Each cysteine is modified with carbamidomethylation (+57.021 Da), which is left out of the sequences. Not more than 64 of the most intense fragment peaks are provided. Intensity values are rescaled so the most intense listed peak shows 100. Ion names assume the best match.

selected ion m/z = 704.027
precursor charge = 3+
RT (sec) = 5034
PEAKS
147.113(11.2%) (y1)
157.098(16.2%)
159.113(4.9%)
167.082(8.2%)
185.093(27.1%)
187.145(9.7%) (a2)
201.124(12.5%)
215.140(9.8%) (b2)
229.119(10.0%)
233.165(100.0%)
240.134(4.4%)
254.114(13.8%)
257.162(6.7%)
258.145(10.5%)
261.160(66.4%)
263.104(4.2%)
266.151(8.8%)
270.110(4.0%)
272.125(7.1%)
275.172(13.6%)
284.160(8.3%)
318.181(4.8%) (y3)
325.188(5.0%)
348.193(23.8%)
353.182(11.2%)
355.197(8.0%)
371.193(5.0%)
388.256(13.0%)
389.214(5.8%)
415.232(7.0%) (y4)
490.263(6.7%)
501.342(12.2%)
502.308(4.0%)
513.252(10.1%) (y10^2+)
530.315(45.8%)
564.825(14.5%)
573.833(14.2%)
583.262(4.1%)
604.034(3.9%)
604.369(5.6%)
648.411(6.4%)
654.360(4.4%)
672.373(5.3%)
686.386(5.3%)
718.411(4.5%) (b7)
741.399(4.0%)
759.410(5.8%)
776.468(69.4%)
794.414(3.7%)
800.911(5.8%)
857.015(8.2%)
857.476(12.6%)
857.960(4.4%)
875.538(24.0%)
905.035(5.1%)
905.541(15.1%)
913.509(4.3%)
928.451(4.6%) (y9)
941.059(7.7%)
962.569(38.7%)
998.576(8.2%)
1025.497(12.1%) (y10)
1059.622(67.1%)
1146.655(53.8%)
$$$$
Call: TLLYGGIFGYPGDINNPNGK
Probability: 0.90
Calculated monoisotopic mass: 2109.0531 Da; Matched intensity: 8%; Bond coverage: 7 of 19; Protein: fructose-bisphosphatase (FBP, D8LLS2); Location: 324-343; Protein's organism: Ectocarpus siliculosus; Residues whose order the peaks leave open: T1-L2, L3-I7, F8-Y10, G12-N16, N18-G19
Likely interfering peptide: FLSPSVAGFLLQK, charge 2, m/z 703.91; its peaks: 261.160 -> b2, 275.172 -> y2, 348.193 -> b3, 388.256 -> y3, 501.342 -> y4, 648.411 -> y5, 759.410 -> b8, 776.468 -> y7, 875.538 -> y8, 962.569 -> y9, 1059.622 -> y10, 1146.655 -> y11

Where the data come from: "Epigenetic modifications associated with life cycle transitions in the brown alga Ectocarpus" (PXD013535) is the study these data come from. Source organism: Ectocarpus siliculosus. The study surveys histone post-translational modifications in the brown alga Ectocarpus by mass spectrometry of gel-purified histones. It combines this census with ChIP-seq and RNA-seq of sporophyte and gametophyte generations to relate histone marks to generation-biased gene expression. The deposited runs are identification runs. The sample: strain: Ec32; material: histones from isolated nuclei; extract: acid-extracted histones, SDS-PAGE gel band, protease digest. The protease here was trypsin. Acquired on Q Exactive HF-X with HCD.